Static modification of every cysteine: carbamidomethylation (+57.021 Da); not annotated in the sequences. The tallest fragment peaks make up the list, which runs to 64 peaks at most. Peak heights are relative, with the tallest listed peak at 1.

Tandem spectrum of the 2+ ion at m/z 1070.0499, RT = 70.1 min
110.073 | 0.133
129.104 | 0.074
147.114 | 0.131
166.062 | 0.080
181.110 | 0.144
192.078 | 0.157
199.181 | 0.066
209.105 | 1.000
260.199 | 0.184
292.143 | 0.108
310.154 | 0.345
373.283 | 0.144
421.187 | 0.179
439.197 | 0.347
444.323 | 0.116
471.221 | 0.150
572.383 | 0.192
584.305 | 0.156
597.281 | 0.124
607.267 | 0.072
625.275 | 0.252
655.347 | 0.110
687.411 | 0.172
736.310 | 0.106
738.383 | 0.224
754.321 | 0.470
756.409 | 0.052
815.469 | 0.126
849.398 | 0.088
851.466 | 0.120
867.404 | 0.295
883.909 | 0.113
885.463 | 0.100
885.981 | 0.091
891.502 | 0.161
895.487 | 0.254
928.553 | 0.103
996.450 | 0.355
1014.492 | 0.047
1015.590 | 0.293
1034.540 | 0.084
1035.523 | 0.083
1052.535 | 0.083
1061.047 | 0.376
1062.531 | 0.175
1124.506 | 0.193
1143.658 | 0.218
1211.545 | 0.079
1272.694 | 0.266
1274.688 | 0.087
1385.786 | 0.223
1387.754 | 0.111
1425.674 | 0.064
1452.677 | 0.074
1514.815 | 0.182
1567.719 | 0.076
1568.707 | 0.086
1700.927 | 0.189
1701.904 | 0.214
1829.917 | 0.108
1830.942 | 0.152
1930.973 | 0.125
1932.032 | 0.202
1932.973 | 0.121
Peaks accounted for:
immonium H	110.073
y1-H2O	129.104
y1	147.114
a2	181.110
b2	209.105
y2	260.199
b3-H2O	292.143
b3	310.154
y3	373.283
b4-H2O	421.187
b4	439.197
y4	444.323
y5	572.383
a5	597.281
b5-H2O	607.267
b5	625.275
y6	687.411
b6-H2O	736.310
b6	754.321
y7	815.469
b7-H2O	849.398
b7	867.404
b15++	883.909
y8	928.553
b8	996.450
y9	1015.590
y17++	1034.540
p-H2O++	1061.047
b9	1124.506
y10	1143.658
b10	1211.545
y11	1272.694
y12	1385.786
b12	1452.677
y13	1514.815
b13	1567.719
y15	1829.917
y16	1930.973
Leading candidate: AHTEWELEQSLQDQALLK
Conf.: secure
PTMs: none; Share of listed intensity explained: 70%

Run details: Species: Homo sapiens. Sample conditions: extract: whole proteome; method: triplex SILAC (light/medium/heavy), basic reversed-phase fractionation, Q Exactive; silac mix: light lenalidomide 1 uM, medium lenalidomide 10 uM, heavy DMSO; fraction: 01. Digestion of the proteins employed trypsin. Fragmentation: HCD.